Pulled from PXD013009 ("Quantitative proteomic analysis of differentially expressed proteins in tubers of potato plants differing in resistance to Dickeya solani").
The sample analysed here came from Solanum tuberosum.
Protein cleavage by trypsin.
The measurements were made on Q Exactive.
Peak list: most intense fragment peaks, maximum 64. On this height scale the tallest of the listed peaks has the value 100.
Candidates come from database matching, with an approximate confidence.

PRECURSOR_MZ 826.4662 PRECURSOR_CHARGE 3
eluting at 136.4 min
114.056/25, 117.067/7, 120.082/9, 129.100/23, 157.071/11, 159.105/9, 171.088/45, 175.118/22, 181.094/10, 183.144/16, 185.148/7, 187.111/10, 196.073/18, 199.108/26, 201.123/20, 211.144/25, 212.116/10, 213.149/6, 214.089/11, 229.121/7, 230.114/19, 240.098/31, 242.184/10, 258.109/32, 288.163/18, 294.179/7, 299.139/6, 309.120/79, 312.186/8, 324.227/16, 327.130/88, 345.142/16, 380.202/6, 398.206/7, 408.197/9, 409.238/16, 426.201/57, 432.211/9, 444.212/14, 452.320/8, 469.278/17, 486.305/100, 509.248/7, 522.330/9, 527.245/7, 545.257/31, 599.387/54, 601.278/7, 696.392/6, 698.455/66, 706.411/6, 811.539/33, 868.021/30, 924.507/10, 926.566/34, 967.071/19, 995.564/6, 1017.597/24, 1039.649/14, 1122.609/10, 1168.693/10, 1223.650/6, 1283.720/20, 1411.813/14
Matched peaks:
175.12 y1 +R
486.31 y4 +PTI
599.39 y5 +I
698.46 y6 +V
811.54 y7 +I
926.57 y8 +D
1039.65 y9 +L
1168.69 y10 +E
1283.72 y11 +D
1411.81 y12 +K
706.41 y12^2
868.02 y15^2 +PLL
967.07 y17^2 +PT
1017.60 y18^2 +T
114.06 b1 +[+42.0106]-A
258.11 b3 +GS
345.14 b4 +S
444.21 b5 +V
545.26 b6 +T
469.28 y4-NH3
240.10 b3-H2O
327.13 b4-H2O
426.20 b5-H2O
527.25 b6-H2O
230.11 a3
199.11 internal-TP
201.12 internal-VT
211.14 internal-PL
242.18 internal-LK
324.23 internal-PLL
452.32 internal-PLLK
522.33 internal-PTPLL
696.39 internal-PLLKDE
Candidate: [+42.0106]-AGSSVTPTPLLKDELDIVIPTIR
Assignment confidence: almost certain
Molecular formula: C111H189N27O36; Mass error: -0.8 ppm; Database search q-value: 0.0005; Neutral mass: 2476.377 Da